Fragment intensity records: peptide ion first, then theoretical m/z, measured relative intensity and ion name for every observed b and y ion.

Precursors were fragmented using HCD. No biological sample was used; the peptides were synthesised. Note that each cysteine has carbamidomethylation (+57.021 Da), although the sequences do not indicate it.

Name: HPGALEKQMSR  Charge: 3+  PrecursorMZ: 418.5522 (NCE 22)
175.119/2[y1] 235.119/11[b2] 261.129/3[y4++] 262.151/3[y2]
325.176/5[y5++] 363.178/1[b4] 393.191/11[y3] 431.233/1[b8++]
476.262/4[b5] 481.758/1[y8++] 510.269/18[y9++] 521.250/18[y4]
558.795/100[y10++] 605.304/10[b6] 649.345/4[y5] 733.399/4[b7]
778.388/1[y6]

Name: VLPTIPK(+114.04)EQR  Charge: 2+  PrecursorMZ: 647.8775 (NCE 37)
175.119/7[y1] 213.160/7[b2] 303.178/8[y2] 386.209/23[y5++]
432.220/2[y3] 442.751/2[y6++] 541.801/6[y8++] 674.358/5[y4]
771.411/100[y5] 884.495/20[y6] 985.543/19[y7] 1082.595/41[y8]

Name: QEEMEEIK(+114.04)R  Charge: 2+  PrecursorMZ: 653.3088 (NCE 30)
175.119/42[y1] 258.108/22[b2] 387.151/19[b3] 417.257/44[y2]
460.237/9[y6++] 530.341/44[y3] 659.383/75[y4] 788.426/100[y5]
919.467/66[y6] 1048.509/79[y7] 1177.552/16[y8]

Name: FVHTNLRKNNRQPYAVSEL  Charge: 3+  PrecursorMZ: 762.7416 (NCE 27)
132.102/23[y1] 247.144/9[b2] 261.145/8[y2] 348.177/18[y3]
384.203/29[b3] 754.913/15[b12++] 844.466/6[y14++] 884.971/22[b14++]
901.487/17[y15++] 920.490/53[b15++] 952.011/81[y16++] 970.024/81[b16++]
1013.540/46[b17++] 1020.540/100[y17++] 1078.061/62[b18++]

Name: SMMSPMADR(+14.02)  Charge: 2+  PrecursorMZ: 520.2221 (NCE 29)
189.135/13[y1] 219.080/66[b2] 302.150/40[y5++] 345.666/6[y6++]
350.120/12[b3] 375.199/5[y3] 411.186/1[y7++] 437.152/6[b4]
506.239/7[y4] 603.292/100[y5] 690.324/73[y6] 821.364/86[y7]

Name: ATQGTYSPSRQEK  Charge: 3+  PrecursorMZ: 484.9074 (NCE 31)
147.113/15[y1] 173.092/20[b2] 276.155/3[y2] 372.704/17[y6++]
416.220/33[y7++] 459.220/5[b5] 497.751/22[y8++] 548.275/18[y9++]
576.786/100[y10++] 640.815/41[y11++] 691.339/7[y12++] 744.400/42[y6]
831.432/20[y7] 994.495/11[y8] 1152.564/3[y10]

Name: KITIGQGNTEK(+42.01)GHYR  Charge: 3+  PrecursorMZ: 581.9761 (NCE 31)
175.119/29[y1] 242.186/17[b2] 266.635/3[y4++] 338.182/34[y2]
343.234/6[b3] 351.688/23[y5++] 456.318/5[b4] 466.733/15[y7++]
475.241/25[y3] 523.754/6[y8++] 532.263/88[y4] 552.265/23[y9++]
616.294/5[y10++] 644.805/91[y11++] 701.347/26[y12++] 702.368/80[y5]
751.871/100[y13++] 808.413/23[y14++] 812.462/14[b8] 831.411/40[y6]
932.458/29[y7] 1042.553/8[b10] 1046.501/12[y8] 1103.523/38[y9]
1288.603/29[y11]

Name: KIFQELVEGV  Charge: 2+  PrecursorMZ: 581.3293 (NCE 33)
118.086/66[y1] 175.108/100[y2] 242.186/4[b2] 304.150/16[y3]
323.682/5[b5++] 380.224/1[b6++] 389.255/5[b3] 403.219/2[y4]
517.313/7[b4] 646.356/47[b5] 759.440/69[b6] 858.508/55[b7]
987.551/22[b8] 1044.572/13[b9]

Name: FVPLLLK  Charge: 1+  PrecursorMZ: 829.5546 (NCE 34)
147.113/9[y1] 247.144/8[b2] 260.197/18[y2] 344.197/12[b3]
373.281/22[y3] 457.281/12[b4] 486.365/4[y4] 570.365/16[b5]
583.418/100[y5] 683.449/9[b6]

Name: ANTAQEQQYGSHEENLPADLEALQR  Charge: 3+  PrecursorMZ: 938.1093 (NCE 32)
175.119/12[y1] 186.087/18[b2] 287.135/17[b3] 303.178/4[y2]
358.172/4[b4] 416.262/4[y3] 486.231/2[b5] 487.299/15[y4]
506.775/11[y9++] 615.273/2[b6] 616.341/8[y5] 729.425/25[y6]
817.910/4[y14++] 844.452/12[y7] 861.426/2[y15++] 889.937/3[y16++]
915.489/12[y8] 971.469/4[y17++] 1012.542/100[y9] 1035.498/3[y18++]
1099.527/3[y19++] 1125.626/11[y10] 1164.049/9[y20++] 1228.078/7[y21++]
1239.669/9[y11] 1263.596/4[y22++] 1314.120/2[y23++] 1315.566/1[b12]
1368.712/9[y12] 1497.754/7[y13] 1634.813/3[y14] 1778.867/3[y16]
1941.930/2[y17]

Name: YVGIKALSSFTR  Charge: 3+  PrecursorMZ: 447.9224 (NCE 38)
175.119/29[y1] 263.139/12[b2] 276.167/17[y2] 320.160/8[b3]
423.235/17[y3] 455.261/21[y8++] 510.267/25[y4] 597.299/58[y5]
710.383/58[y6] 781.420/100[y7] 909.515/25[y8]

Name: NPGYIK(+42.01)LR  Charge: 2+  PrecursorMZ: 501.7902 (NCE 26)
175.119/6[y1] 212.103/17[b2] 269.124/5[b3] 286.200/2[y4++]
288.203/7[y2] 432.188/3[b4] 444.769/100[y7++] 458.309/45[y3]
571.393/35[y4] 734.456/29[y5] 791.477/38[y6] 888.530/2[y7]

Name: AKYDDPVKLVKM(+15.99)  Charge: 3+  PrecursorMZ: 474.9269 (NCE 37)
166.053/94[y1] 200.139/35[b2] 294.148/100[y2] 297.132/2[b5++]
317.701/8[y5++] 363.203/14[b3] 367.236/4[y6++] 393.217/37[y3]
415.762/60[y7++] 473.276/14[y8++] 478.230/25[b4] 506.301/40[y4]
515.782/3[b9++] 530.789/9[y9++] 593.257/52[b5] 612.321/15[y10++]
634.396/79[y5] 676.368/3[y11++] 690.309/6[b6] 733.464/22[y6]
789.378/7[b7] 830.517/30[y7] 917.473/3[b8] 945.544/8[y8]
1060.571/6[y9]